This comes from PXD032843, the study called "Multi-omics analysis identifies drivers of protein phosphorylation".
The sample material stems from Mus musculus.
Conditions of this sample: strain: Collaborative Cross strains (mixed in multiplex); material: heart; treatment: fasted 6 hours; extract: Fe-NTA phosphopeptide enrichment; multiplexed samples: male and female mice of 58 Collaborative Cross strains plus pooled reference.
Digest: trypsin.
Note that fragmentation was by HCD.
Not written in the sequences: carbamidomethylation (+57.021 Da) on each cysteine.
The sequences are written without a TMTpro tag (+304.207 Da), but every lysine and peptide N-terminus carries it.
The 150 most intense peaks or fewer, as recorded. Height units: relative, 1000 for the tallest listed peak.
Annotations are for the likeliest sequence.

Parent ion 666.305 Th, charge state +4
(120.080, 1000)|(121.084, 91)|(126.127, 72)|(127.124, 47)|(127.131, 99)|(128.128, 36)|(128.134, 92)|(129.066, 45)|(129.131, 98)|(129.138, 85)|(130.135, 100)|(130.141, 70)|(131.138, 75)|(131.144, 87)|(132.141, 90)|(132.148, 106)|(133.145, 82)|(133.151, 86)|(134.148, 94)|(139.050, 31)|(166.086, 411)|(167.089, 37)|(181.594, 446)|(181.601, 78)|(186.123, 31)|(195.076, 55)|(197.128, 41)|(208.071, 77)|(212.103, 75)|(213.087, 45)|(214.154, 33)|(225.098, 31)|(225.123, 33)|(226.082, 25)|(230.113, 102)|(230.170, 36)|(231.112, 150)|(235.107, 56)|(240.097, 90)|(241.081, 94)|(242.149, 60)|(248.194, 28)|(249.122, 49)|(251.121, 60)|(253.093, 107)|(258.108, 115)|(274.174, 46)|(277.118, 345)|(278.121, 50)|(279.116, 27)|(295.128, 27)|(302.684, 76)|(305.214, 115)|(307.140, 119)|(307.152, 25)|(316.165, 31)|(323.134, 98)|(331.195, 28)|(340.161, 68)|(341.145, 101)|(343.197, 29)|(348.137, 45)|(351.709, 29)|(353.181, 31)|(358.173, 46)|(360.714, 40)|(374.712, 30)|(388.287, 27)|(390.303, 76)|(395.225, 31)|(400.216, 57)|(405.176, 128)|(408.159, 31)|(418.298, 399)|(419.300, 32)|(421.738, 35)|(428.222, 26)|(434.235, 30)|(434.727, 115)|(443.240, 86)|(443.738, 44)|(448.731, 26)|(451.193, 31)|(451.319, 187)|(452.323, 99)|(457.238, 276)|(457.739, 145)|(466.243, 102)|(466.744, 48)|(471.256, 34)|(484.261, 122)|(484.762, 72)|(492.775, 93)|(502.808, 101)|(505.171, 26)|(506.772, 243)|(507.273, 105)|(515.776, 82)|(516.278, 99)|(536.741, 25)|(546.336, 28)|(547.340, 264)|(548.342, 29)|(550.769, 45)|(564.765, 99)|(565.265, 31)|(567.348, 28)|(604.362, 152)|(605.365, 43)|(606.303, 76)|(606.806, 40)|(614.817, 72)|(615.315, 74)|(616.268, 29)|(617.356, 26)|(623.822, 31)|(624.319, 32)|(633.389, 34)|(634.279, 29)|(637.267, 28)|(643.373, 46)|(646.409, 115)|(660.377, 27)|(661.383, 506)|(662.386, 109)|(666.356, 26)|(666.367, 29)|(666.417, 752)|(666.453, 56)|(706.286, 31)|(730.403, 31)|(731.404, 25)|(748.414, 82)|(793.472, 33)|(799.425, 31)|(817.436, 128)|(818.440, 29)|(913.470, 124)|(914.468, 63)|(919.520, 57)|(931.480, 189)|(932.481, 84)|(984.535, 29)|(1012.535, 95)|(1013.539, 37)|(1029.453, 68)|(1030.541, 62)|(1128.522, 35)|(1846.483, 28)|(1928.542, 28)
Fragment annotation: 166.086 is y1, 295.128 is y2, 418.298 is b1, 547.340 is b2, 604.362 is b3, 661.383 is b4, 748.414 is b5, 1029.453 is b7, 1128.522 is b8, 277.118 is y2-18, 405.176 is y3-18, 643.373 is b4-18, 730.403 is b5-18, 817.436 is b6-98, 931.480 is b7-98, 1030.541 is b8-98, 390.303 is a1, 633.389 is a4, 212.103 is int QT-18, 214.154 is int QI-28, 230.113 is int QT, 235.107 is int FS, 240.097 is int EQ-18, 242.149 is int QI, 251.121 is int MF-28, 258.108 is int EQ, 279.116 is int MF, 340.161 is int QTQ-18, 343.197 is int TQI, 358.173 is int QTQ, 408.159 is int MFE, 471.256 is int QTQI, 120.080 is immonium F, 305.214 is intact tag, 126.127 is reporter, 127.124 is reporter, 127.131 is reporter, 128.128 is reporter, 128.134 is reporter, 129.131 is reporter, 129.138 is reporter, 130.135 is reporter, 130.141 is reporter, 131.138 is reporter, 131.144 is reporter, 132.141 is reporter, 132.148 is reporter, 133.145 is reporter, 133.151 is reporter, 134.148 is reporter, 121.084 is immonium F iso1, 167.089 is y1 iso1, 278.121 is y2-18 iso1, 419.300 is b1 iso1, 548.342 is b2 iso1, 605.365 is b3 iso1, 662.386 is b4 iso1, 731.404 is b5-18 iso1, 818.440 is b6-98 iso1, 932.481 is b7-98 iso1
First choice: IEGGSS[Phospho]NVFSMFEQTQIQEF [firm]
Modified residues: phosphorylation on S6
Explained intensity: 50%
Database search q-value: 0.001
Measured neutral mass: 2661.191 Da
Order taken from the database: S6-N7, F9-Q18